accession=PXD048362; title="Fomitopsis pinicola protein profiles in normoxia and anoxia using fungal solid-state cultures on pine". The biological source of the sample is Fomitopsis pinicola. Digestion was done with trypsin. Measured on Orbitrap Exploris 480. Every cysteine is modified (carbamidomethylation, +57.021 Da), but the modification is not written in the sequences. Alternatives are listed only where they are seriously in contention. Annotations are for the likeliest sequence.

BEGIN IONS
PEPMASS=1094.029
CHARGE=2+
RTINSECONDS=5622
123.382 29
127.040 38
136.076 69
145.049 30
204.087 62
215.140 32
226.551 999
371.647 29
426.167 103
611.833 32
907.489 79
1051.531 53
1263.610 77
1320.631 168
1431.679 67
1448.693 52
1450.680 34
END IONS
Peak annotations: y10 = 1051.53 | y12 +PD = 1263.61 | y13 +G = 1320.63 | y14 +Q = 1448.69 | b3 +YFD = 426.17 | y14-17 = 1431.68 | imm Y = 136.08
Candidate peptides:
- YFDVTIQGPDGSPFANGVFR, 90%
Modified residues: none | Molecular formula: C101H143N25O30 | Matched intensity: 30% | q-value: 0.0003 | Measured neutral mass: 2186.043 Da | Stretches of unproven order: Y1-D3, V4-I6, P9-D10, G11-R20